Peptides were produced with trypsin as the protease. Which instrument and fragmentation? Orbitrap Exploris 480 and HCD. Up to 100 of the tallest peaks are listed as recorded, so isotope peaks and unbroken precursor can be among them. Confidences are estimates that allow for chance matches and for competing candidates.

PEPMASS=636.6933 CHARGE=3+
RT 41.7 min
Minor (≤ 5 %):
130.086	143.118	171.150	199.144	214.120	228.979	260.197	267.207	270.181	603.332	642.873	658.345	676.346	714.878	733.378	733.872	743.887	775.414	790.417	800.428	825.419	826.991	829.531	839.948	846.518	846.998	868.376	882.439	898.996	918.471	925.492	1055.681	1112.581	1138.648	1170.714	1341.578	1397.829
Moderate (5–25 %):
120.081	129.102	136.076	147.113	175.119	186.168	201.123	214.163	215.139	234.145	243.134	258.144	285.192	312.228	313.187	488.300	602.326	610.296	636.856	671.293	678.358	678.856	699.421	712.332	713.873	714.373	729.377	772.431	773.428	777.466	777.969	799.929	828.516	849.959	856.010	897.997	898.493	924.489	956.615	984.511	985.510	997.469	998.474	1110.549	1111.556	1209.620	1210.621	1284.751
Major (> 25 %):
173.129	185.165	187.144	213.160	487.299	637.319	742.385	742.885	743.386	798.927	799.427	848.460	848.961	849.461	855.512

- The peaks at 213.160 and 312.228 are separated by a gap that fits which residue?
  The residue mass of valine (V) is 99.068, which matches the gap of 99.068.

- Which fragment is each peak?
    175.12 y1 +R
  487.30 y4 +QAL
  602.33 y5 +D
  772.43 y7 +AV
  984.51 y9 +PD
  678.36 y12++ +TNR
  713.87 y13++ +A
  742.39 y14++ +G
  798.93 y15++ +I
  848.46 y16++ +V
  898.00 y17++ +V
  213.16 b2 +IV
  312.23 b3 +V
  775.41 b15++
  733.38 y14-H2O++
  790.42 y15-NH3++
  839.95 y16-NH3++
  185.17 a2
  171.15 int. VV-CO
  199.14 int. VV
  270.18 int. VIG
  313.19 int. QAL
  186.17 a2 iso1
  214.16 b2 iso1
  488.30 y4 iso1
  603.33 y5 iso1
  678.86 y12++ iso1
  714.37 y13++ iso1
  714.88 y13++ iso2
  742.89 y14++ iso1
  743.39 y14++ iso2
  743.89 y14++ iso3
  773.43 y7 iso1
  799.43 y15++ iso1
  799.93 y15++ iso2
  800.43 y15++ iso3
  848.96 y16++ iso1
  849.46 y16++ iso2
  849.96 y16++ iso3
  898.49 y17++ iso1
  899.00 y17++ iso2
  985.51 y9 iso1

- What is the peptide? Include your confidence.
  IVVIGATNRPDAVDQALR - very high, 99%

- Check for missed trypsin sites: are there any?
  Zero missed sites.

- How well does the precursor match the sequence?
  The error is -0.4 ppm, given a calculated m/z of 636.6936.